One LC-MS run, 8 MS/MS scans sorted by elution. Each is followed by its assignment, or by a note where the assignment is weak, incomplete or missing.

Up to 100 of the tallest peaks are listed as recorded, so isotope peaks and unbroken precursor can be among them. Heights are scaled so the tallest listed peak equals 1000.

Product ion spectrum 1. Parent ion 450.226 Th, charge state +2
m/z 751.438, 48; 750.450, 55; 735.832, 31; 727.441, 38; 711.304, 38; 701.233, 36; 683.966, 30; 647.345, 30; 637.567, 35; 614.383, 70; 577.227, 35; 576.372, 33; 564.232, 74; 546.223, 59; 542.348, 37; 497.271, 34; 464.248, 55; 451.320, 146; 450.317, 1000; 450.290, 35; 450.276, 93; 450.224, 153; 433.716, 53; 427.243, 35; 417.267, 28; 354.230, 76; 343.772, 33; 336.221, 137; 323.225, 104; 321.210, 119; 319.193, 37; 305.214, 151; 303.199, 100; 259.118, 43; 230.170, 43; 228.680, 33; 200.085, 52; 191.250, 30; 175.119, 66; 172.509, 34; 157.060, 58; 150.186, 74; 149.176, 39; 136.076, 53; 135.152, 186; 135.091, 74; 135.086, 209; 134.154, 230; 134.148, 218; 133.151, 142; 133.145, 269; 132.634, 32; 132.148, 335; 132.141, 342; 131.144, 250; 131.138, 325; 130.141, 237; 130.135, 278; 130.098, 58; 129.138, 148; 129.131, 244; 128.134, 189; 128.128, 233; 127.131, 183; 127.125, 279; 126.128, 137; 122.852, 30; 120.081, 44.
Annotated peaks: none
Putative peptide: no reliable match

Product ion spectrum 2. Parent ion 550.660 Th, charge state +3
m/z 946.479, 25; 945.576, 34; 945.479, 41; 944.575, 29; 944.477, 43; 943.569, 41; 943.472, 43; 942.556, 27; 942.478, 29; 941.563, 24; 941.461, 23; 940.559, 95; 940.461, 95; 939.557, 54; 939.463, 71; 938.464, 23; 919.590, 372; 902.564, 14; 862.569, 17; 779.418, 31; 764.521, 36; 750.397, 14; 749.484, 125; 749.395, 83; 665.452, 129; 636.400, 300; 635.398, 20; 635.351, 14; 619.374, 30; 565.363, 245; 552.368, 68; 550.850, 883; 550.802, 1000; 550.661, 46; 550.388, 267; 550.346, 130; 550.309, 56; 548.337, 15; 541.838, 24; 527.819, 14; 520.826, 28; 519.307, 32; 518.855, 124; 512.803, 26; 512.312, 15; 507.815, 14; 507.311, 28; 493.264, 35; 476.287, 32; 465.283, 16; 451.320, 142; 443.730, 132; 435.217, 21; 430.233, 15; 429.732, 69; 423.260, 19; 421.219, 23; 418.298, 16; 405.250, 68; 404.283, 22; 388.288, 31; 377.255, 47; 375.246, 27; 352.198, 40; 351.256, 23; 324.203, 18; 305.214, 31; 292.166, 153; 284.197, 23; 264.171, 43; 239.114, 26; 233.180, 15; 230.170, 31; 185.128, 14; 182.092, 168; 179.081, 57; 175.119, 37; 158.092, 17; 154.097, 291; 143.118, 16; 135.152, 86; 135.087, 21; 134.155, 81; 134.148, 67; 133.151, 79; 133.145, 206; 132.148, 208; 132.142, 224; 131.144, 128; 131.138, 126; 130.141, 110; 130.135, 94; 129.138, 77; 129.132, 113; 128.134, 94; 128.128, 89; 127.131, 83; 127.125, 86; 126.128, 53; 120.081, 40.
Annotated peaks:
126.13	reporter ion
127.13	reporter ion
127.13	reporter ion
128.13	reporter ion
128.13	reporter ion
129.13	reporter ion
129.14	reporter ion
130.14	reporter ion
130.14	reporter ion
131.14	reporter ion
131.14	reporter ion
132.14	reporter ion
132.15	reporter ion
133.15	reporter ion
133.15	reporter ion
134.15	reporter ion
134.16	reporter ion
135.15	reporter ion
305.21	cleaved tag
404.28	b1
435.22	b5-NH3++
443.73	b5++
451.32	y1
493.26	b6++
550.66	precursor+++
552.37	y2
635.35	b3
665.45	y3
749.40	b4
750.40	b4 iso1
764.52	y4
Putative peptide: (tmtpro)-VC(cam)ANHVITK(tmtpro)
Estimated probability: 90%

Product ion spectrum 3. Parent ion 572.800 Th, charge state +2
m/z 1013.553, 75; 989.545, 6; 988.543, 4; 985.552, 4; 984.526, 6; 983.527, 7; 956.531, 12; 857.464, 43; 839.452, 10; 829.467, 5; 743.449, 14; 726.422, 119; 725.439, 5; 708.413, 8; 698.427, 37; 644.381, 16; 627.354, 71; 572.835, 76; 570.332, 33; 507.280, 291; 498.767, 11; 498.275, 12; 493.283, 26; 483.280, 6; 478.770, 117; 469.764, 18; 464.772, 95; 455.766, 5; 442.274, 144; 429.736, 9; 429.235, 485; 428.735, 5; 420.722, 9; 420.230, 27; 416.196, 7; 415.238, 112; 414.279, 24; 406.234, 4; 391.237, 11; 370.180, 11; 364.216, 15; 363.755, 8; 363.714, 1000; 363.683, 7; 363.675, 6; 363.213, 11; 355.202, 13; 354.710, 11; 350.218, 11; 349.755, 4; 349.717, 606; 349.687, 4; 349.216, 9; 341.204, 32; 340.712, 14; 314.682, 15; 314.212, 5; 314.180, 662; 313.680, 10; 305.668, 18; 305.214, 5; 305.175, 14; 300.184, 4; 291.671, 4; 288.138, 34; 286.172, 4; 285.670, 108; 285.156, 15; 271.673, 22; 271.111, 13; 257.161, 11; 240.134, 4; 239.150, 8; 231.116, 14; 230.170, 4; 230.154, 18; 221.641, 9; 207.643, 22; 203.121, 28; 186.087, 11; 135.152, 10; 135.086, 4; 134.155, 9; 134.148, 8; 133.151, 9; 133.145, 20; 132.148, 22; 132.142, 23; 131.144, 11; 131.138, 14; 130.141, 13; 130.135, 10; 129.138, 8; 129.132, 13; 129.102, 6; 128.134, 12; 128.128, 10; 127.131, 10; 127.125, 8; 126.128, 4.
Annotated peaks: none
Putative peptide: no reliable match

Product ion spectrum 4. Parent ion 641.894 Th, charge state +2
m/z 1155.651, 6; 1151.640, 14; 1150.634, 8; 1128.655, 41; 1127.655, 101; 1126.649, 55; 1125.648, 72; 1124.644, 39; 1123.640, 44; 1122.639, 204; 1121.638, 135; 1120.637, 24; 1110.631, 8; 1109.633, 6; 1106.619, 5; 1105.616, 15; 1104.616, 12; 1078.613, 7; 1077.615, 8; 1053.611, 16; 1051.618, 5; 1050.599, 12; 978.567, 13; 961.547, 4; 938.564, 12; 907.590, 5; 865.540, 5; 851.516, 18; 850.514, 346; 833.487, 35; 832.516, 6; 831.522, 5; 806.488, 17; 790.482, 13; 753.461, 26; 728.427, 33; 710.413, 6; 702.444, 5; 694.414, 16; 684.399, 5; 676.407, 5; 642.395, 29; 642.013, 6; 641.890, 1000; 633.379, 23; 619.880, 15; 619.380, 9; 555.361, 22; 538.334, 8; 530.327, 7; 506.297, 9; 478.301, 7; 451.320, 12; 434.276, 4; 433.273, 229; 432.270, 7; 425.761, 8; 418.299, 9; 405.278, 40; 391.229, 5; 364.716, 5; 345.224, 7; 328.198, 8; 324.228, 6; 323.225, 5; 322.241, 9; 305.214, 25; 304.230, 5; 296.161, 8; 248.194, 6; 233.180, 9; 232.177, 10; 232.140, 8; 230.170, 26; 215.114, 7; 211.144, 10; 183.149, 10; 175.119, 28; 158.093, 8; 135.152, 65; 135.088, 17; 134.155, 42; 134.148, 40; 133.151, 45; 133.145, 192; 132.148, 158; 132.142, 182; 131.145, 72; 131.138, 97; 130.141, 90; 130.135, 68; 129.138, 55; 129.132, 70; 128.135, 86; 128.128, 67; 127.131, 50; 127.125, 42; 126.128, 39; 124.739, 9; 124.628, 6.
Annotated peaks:
126.13	reporter ion
127.13	reporter ion
127.13	reporter ion
128.13	reporter ion
128.14	reporter ion
129.13	reporter ion
129.14	reporter ion
130.14	reporter ion
130.14	reporter ion
131.14	reporter ion
131.15	reporter ion
132.14	reporter ion
132.15	reporter ion
133.15	reporter ion
133.15	reporter ion
134.15	reporter ion
134.16	reporter ion
135.15	reporter ion
158.09	y1-NH3
175.12	y1
183.15	int(PL-CO)
211.14	int(PL)
215.11	y2-NH3
232.14	y2
296.16	int(PPT)
305.21	cleaved tag
324.23	int(PLL)
328.20	y3-NH3
345.22	y3
405.28	a1
425.76	y8++
433.27	b1
434.28	b1 iso1
506.30	int(PPTPL)
530.33	b2
538.33	y5-NH3
555.36	y5
619.38	int(PPTPLL)
633.38	precursor-NH3++
641.89	precursor++
642.40	precursor++ iso1
710.41	b4-H2O
728.43	b4
753.46	y7
833.49	y8-NH3
850.51	y8
851.52	y8 iso1
938.56	b6
Putative peptide: (tmtpro)-QPPTPLLGR
Estimated probability: 95%

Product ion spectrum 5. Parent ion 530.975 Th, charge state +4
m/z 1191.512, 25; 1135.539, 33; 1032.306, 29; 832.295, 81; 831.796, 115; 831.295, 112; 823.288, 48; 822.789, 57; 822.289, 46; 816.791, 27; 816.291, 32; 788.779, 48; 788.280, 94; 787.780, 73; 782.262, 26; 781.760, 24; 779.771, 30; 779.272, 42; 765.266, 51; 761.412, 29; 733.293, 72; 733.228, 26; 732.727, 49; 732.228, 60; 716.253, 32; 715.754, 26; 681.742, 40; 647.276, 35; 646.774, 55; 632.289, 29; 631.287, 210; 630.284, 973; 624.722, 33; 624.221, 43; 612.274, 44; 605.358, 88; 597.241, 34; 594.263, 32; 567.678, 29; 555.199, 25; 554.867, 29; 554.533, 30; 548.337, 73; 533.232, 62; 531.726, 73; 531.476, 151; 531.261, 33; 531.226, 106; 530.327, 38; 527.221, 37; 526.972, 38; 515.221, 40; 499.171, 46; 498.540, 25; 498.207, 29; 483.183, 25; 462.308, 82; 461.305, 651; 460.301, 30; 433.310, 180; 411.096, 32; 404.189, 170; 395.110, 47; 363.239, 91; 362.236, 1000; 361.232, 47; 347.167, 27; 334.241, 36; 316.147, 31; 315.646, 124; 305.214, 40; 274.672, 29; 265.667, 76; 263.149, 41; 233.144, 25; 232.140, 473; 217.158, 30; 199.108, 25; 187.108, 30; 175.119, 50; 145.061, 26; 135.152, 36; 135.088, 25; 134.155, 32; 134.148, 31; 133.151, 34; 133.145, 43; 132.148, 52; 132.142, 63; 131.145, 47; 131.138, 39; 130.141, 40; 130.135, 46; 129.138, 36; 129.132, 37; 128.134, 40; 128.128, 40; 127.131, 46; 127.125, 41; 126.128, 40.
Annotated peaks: none
Putative peptide: no reliable match

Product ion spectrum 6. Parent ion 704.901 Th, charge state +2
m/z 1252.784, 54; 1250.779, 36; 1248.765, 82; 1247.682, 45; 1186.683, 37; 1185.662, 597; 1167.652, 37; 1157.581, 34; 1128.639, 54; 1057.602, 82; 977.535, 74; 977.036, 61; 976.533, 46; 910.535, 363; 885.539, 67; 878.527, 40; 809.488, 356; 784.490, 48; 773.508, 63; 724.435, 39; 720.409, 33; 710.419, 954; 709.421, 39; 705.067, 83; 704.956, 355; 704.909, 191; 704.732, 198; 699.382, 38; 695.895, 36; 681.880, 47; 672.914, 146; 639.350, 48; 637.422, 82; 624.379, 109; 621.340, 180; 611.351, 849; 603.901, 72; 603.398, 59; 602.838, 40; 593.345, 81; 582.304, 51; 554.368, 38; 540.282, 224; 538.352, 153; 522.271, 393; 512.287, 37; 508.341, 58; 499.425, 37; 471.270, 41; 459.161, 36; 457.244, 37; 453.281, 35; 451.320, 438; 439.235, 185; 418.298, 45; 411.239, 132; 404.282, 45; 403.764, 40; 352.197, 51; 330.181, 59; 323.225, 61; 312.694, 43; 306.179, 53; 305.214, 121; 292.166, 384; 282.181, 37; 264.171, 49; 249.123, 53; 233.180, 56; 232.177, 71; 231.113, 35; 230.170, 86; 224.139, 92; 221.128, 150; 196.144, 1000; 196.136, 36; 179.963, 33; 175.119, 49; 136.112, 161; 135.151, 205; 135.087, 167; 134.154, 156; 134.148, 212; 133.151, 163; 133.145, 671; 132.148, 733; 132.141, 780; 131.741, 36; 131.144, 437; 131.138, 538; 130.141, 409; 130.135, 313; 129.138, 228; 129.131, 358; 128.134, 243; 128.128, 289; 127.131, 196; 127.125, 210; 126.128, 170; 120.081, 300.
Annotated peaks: none
Putative peptide: unassigned

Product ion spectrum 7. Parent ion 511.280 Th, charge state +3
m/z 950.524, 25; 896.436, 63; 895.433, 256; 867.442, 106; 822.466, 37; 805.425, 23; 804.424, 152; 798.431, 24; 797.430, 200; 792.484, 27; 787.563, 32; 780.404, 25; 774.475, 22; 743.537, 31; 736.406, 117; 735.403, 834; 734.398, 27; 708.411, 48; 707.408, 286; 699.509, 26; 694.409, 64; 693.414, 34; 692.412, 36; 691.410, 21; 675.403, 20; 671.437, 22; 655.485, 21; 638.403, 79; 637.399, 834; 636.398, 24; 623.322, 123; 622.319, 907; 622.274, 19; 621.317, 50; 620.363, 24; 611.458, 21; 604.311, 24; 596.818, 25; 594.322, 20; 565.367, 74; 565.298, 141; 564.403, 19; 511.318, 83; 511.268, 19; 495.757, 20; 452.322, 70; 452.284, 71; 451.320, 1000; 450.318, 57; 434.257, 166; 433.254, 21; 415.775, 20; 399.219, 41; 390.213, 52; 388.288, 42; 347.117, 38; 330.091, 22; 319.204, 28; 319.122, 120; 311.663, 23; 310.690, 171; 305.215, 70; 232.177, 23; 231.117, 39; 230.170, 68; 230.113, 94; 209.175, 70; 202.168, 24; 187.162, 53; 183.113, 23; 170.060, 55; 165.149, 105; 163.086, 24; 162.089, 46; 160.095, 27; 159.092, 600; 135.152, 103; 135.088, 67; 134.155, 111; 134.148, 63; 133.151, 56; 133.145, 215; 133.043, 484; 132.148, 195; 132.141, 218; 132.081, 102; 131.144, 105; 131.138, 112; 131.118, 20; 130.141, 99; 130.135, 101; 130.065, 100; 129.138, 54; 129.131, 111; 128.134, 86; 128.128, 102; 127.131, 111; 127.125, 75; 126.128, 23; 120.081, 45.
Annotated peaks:
126.13	reporter ion
127.13	reporter ion
127.13	reporter ion
128.13	reporter ion
128.13	reporter ion
129.13	reporter ion
129.14	reporter ion
130.14	reporter ion
130.14	reporter ion
131.14	reporter ion
131.14	reporter ion
132.14	reporter ion
132.15	reporter ion
133.04	imm. C(cam)
133.15	reporter ion
133.15	reporter ion
134.15	reporter ion
134.16	reporter ion
135.15	reporter ion
159.09	imm. W
160.10	imm. W iso1
305.22	cleaved tag
310.69	y2-NH3++
319.12	int(C(cam)W-CO)
319.20	y2++
347.12	int(C(cam)W)
399.22	y3++
434.26	b1
451.32	y1
452.32	y1 iso1
565.30	b2
594.32	a3
604.31	b3-H2O
622.32	b3
623.32	b3 iso1
637.40	y2
638.40	y2 iso1
707.41	a4
708.41	a4 iso1
735.40	b4
736.41	b4 iso1
780.40	y3-NH3
797.43	y3
798.43	y3 iso1
867.44	a5
895.43	b5
896.44	b5 iso1
Putative peptide: (tmtpro)-EMGLC(cam)WK(tmtpro)
Estimated probability: 80%

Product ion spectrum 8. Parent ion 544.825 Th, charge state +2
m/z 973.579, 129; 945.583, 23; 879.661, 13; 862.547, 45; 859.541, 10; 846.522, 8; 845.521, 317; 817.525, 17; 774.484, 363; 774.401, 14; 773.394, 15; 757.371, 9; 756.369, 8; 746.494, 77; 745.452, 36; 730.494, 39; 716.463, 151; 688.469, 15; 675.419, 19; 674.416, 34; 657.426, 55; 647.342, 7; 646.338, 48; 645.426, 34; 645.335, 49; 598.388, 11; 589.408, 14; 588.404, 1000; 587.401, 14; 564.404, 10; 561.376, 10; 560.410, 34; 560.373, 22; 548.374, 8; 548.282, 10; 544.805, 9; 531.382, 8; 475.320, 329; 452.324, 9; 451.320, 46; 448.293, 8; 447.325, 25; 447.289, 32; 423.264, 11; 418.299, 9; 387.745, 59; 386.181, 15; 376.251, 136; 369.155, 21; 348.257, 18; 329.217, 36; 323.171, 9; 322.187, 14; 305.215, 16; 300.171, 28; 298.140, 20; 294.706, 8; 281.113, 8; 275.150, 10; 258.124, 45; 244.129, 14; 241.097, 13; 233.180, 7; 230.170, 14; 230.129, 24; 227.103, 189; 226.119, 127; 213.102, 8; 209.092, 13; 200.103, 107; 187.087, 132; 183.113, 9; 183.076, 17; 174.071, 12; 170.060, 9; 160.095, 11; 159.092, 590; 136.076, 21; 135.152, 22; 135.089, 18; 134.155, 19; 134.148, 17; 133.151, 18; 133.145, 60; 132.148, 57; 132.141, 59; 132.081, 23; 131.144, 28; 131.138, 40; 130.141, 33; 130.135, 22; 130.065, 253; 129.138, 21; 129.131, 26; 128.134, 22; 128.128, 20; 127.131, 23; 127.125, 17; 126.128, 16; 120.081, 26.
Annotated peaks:
126.13	reporter ion
127.13	reporter ion
127.13	reporter ion
128.13	reporter ion
128.13	reporter ion
129.13	reporter ion
129.14	reporter ion
130.14	reporter ion
130.14	reporter ion
131.14	reporter ion
131.14	reporter ion
132.14	reporter ion
132.15	reporter ion
133.15	reporter ion
133.15	reporter ion
134.15	reporter ion
134.16	reporter ion
135.15	reporter ion
159.09	imm. W
160.10	imm. W iso1
200.10	int(AQ)
226.12	y2-H2O
227.10	y2-NH3
230.13	int(WA-CO)
244.13	y2
258.12	int(WA)
298.14	y3-NH3
300.17	int(LW)
305.22	cleaved tag
348.26	a1
376.25	b1
386.18	int(WAQ)
447.33	a2
475.32	b2
560.41	a3
588.40	b3
589.41	b3 iso1
774.48	b4
817.53	a5
845.52	b5
846.52	b5 iso1
945.58	a6
973.58	b6
Putative peptide: (tmtpro)-AVLWAQP
Estimated probability: 80%

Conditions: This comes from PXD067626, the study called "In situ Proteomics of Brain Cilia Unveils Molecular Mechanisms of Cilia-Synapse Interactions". Organism(s): Mus musculus. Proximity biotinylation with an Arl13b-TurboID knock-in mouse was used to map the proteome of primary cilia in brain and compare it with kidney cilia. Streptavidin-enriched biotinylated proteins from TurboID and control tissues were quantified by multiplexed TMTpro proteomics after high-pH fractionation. The digestion used trypsin. The technique used to fragment the peptides was HCD.